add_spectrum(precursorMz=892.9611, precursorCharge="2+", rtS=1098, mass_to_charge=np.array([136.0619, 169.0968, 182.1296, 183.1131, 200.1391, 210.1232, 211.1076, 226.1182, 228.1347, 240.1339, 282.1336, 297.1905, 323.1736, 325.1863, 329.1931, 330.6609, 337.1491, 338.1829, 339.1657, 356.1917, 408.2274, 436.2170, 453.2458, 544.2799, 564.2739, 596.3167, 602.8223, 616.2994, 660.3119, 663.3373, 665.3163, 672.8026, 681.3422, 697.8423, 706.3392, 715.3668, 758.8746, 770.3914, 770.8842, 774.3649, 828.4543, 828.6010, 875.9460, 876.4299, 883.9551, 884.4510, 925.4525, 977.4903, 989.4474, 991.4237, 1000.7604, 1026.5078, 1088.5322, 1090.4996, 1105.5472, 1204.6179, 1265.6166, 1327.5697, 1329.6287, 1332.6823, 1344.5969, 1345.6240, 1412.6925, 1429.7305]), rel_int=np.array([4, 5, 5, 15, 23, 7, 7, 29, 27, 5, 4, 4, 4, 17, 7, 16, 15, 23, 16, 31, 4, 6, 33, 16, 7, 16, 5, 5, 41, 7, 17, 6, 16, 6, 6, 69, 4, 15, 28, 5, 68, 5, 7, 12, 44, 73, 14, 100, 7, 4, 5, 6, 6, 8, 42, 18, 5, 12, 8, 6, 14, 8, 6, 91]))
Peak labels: 329.1931: y3, 544.2799: y5, 681.3422: y6, 977.4903: y9, 1105.5472: y10, 1204.6179: y11, 1332.6823: y12, 1429.7305: y13, 715.3668: y13++, 228.1347: b2, 356.1917: b3, 453.2458: b4, 1088.5322: y10-NH3, 1412.6925: y13-NH3, 770.3914: y14-H2O++, 770.8842: y14-NH3++, 210.1232: b2-H2O, 211.1076: b2-NH3, 338.1829: b3-H2O, 339.1657: b3-NH3, 436.2170: b4-NH3, 564.2739: b5-NH3, 663.3373: b6-NH3, 200.1391: a2, 883.9551: prec-H2O++, 884.4510: prec-NH3++, 226.1182: internal-QP, 325.1863: internal-VQP
Suggested sequence: QVQPQVQPQAHSQGPR
Confidence: 0.99
Calculated monoisotopic mass: 1783.9078 Da
Precursor mass error: -0.1 ppm
Matched intensity: 67%
Bonds covered: 9 of 15
Protein's organism: Homo sapiens
Order taken from the database: Q1-V2, P8-A10, S12-Q13, G14-R16

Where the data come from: Species of origin: Homo sapiens. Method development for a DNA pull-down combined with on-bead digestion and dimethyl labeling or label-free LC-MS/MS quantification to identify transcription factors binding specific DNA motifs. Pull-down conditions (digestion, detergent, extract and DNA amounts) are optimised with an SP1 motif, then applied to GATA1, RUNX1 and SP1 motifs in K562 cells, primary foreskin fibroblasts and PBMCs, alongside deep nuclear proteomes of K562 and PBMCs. The peptides come from proteins digested with trypsin. The fragmentation method was HCD.